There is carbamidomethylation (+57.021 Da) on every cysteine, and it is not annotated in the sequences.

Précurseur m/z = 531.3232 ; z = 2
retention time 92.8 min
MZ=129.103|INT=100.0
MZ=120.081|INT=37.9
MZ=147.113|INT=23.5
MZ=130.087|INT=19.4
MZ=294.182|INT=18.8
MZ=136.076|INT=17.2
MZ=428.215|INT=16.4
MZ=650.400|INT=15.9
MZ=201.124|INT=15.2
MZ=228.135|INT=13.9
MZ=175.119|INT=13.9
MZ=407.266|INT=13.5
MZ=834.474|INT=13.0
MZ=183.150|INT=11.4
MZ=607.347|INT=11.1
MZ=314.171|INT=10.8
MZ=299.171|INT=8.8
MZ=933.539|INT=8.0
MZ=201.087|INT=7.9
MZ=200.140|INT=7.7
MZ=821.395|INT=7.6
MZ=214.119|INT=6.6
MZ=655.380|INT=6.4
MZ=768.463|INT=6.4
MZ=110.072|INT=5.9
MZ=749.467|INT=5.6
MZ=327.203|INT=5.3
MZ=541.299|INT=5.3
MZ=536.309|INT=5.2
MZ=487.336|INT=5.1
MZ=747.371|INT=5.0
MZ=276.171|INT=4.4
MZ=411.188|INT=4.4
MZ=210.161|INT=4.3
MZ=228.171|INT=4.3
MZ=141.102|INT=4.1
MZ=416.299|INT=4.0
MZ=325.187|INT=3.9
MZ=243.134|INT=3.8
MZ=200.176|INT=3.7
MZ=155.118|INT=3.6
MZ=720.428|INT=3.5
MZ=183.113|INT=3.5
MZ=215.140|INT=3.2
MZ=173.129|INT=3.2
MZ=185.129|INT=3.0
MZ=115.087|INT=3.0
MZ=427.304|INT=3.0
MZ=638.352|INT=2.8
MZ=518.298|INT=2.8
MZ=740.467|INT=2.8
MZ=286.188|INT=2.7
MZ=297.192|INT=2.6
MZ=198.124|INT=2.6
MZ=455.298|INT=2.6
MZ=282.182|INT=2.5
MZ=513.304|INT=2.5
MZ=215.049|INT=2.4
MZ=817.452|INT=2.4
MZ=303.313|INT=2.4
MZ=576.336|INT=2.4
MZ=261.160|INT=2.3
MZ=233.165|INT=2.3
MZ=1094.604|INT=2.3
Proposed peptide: KVNLAELFK - 99%
Modifications: none; Molecular formula: C50H84N12O13; Monoisotopic mass: 1060.6281 Da; Mass error: +3.5 ppm; Share of listed intensity explained: 62%; Species: Mus musculus; Precursor neutral mass: 1060.632 Da
What each peak is: 120.081 = imm. F, 129.103 = y1-H2O, 130.087 = y1-NH3, 147.113 = y1, 200.176 = a2, 210.161 = b2-H2O, 228.171 = b2, 276.171 = y2-H2O, 294.182 = y2, 299.171 = internal-NLA, 314.171 = internal-LAE, 325.187 = b3-NH3, 327.203 = internal-VNL, 407.266 = y3, 427.304 = a4, 428.215 = internal-NLAE, 455.298 = b4, 518.298 = y4-H2O, 536.309 = y4, 607.347 = y5, 638.352 = b6-NH3, 655.380 = b6, 720.428 = y6, 740.467 = a7, 768.463 = b7, 817.452 = y7-NH3, 834.474 = y7, 933.539 = y8

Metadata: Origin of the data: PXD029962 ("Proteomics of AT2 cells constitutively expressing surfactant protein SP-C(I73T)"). The sample comes from Mus musculus. Conditions of this sample: strain: C57BL/6J; material: isolated lung alveolar type 2 cells; genotype: wild type (WT/CreERT). The digestion used trypsin. Acquired on Q Exactive HF with HCD.